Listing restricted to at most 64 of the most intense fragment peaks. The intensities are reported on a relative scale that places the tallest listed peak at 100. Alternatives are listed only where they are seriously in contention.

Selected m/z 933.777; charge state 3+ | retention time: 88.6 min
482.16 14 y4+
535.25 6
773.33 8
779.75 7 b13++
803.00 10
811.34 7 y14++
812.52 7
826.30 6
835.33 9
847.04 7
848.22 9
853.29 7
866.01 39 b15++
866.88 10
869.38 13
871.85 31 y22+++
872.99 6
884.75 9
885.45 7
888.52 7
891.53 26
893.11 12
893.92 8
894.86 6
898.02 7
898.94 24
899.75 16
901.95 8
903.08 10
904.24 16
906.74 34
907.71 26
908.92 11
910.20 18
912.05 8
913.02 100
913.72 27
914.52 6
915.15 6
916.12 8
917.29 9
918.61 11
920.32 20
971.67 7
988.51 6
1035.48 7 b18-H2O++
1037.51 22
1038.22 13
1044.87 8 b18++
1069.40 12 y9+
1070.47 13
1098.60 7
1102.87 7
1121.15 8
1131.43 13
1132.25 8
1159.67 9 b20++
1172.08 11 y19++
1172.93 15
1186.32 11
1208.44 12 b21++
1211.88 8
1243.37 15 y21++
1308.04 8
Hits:
- SVQAAC(+57.02)DWLFSH(+57.02)VGDPFLDDPLPR, 25%
- SVQAAC(+57.02)DWLFSHVGD(+57.02)PFLDDPLPR, 10%
Precursor neutral mass: 2798.309 Da

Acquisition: The peptides come from proteins digested with trypsin. These are CID spectra. Fragment masses are of low resolution, good to about 0.5 m/z.